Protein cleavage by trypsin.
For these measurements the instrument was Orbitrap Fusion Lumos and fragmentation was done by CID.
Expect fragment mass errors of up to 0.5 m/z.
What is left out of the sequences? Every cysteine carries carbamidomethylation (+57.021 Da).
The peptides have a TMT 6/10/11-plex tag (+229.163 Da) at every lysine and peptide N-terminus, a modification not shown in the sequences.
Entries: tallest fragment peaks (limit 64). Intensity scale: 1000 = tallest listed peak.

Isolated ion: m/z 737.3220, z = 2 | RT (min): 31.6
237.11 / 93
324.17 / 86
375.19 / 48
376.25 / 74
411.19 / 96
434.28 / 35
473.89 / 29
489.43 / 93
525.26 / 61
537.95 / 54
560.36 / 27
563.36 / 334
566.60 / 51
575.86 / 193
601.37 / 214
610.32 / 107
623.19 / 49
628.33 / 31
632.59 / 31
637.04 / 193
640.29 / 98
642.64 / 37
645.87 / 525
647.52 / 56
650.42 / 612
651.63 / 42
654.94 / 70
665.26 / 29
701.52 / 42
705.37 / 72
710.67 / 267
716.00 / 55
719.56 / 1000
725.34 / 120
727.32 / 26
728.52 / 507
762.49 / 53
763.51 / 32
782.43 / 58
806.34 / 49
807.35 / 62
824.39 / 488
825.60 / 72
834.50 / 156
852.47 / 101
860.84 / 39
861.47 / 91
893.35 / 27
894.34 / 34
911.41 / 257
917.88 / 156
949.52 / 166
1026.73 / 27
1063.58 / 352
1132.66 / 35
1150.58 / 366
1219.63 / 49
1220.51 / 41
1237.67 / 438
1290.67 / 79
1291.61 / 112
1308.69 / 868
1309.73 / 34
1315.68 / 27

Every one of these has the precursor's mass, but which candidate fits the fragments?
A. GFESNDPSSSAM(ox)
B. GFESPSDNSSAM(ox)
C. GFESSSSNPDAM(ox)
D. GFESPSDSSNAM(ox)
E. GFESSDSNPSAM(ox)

B

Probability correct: 0.99
Annotated peaks: 237.11 y2; 324.17 y3; 411.19 y4; 525.26 y5; 640.29 y6; 727.32 y7; 824.39 y8; 911.41 y9; 434.28 b2; 563.36 b3; 650.42 b4; 834.50 b6; 949.52 b7; 1063.58 b8; 1150.58 b9; 1237.67 b10; 1308.69 b11; 623.19 y6-NH3; 806.34 y8-H2O; 807.35 y8-NH3; 893.35 y9-H2O; 894.34 y9-NH3; 1132.66 b9-H2O; 1219.63 b10-H2O; 1290.67 b11-H2O; 1291.61 b11-NH3; 719.56 a5; 728.52 parent-H2O++; 1309.73 b11 iso1